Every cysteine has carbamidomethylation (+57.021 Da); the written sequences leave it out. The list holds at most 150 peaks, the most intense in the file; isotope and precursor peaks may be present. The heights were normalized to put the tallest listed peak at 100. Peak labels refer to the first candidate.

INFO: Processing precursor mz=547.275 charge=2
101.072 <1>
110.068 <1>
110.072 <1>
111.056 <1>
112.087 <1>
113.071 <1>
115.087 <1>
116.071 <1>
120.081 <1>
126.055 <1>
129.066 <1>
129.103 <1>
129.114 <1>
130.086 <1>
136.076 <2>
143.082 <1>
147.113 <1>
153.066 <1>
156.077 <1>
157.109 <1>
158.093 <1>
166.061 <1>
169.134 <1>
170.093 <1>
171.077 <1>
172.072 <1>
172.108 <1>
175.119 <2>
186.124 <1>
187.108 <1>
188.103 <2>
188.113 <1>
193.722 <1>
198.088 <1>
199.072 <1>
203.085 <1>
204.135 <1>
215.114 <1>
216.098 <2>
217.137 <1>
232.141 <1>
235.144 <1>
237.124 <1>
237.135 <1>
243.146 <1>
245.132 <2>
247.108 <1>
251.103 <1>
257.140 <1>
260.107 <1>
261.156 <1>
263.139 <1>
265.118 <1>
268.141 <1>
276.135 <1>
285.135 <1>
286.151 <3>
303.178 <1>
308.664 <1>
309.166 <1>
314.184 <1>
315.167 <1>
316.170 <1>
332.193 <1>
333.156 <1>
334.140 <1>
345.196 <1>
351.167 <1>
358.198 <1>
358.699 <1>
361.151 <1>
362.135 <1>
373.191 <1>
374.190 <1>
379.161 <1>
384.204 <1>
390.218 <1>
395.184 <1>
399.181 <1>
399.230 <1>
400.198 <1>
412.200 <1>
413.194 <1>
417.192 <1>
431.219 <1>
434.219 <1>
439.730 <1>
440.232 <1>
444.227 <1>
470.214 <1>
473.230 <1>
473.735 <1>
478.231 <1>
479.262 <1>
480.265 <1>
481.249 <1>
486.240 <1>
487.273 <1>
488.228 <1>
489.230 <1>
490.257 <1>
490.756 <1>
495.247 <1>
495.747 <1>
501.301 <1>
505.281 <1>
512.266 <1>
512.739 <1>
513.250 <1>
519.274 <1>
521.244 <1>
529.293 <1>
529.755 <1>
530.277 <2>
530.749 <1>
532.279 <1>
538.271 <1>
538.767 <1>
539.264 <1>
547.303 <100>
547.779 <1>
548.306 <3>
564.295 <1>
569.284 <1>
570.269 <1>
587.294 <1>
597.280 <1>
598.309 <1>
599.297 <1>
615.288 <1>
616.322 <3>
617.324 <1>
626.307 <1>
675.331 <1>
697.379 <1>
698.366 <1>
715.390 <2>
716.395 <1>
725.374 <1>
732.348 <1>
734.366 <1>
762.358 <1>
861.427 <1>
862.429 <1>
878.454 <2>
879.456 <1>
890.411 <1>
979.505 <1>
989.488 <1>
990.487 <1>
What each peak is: 147.113 -> y1 +K, 204.135 -> y2 +G, 332.193 -> y3 +Q, 479.262 -> y4 +F, 616.322 -> y5 +H, 308.664 -> y5^2, 715.390 -> y6 +V, 358.198 -> y6^2, 878.454 -> y7 +Y, 439.730 -> y7^2, 979.505 -> y8 +T, 490.257 -> y8^2, 216.098 -> b2 +NT, 379.161 -> b3 +Y, 478.231 -> b4 +V, 615.288 -> b5 +H, 762.358 -> b6 +F, 890.411 -> b7 +Q, 129.103 -> y1-18, 130.086 -> y1-17, 186.124 -> y2-18, 187.108 -> y2-17, 314.184 -> y3-18, 315.167 -> y3-17, 599.297 -> y5-17, 698.366 -> y6-17, 861.427 -> y7-17, 431.219 -> y7-17^2, 481.249 -> y8-18^2, 198.088 -> b2-18, 199.072 -> b2-17, 361.151 -> b3-18, 362.135 -> b3-17, 597.280 -> b5-18, 188.103 -> a2, 351.167 -> a3, 587.294 -> a5, 734.366 -> a6, 538.271 -> prec-18^2, 538.767 -> prec-17^2, 235.144 -> internal-YV-28, 237.124 -> internal-TY-28, 237.135 -> internal-VH, 247.108 -> internal-TY-18, 257.140 -> internal-HF-28, 263.139 -> internal-YV, 265.118 -> internal-TY, 276.135 -> internal-FQ, 285.135 -> internal-HF, 333.156 -> internal-FQG, 384.204 -> internal-VHF, 400.198 -> internal-YVH, 413.194 -> internal-HFQ, 470.214 -> internal-HFQG, 512.266 -> internal-VHFQ, 101.072 -> imm Q, 110.072 -> imm H, 120.081 -> imm F, 136.076 -> imm Y, 309.166 -> y5^2 M+1, 358.699 -> y6^2 M+1, 440.232 -> y7^2 M+1, 480.265 -> y4 M+1, 490.756 -> y8^2 M+1, 539.264 -> prec-17^2 M+1, 617.324 -> y5 M+1, 716.395 -> y6 M+1, 862.429 -> y7-17 M+1, 879.456 -> y7 M+1
Call: NTYVHFQGK
Confidence in the match: 99%
Modifications: none | Elemental formula: C50H72N14O14 | Monoisotopic mass: 1092.5352 Da | Matched intensity: 19% | Cleavages seen: 8 of 8 | Protein: Angiotensinogen (AGT, P01019) | Protein's organism: Homo sapiens | Measured neutral mass: 1092.535 Da

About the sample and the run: Source organism: Homo sapiens. Conditions of this sample: material: blood plasma. MS2 fragmentation method: HCD.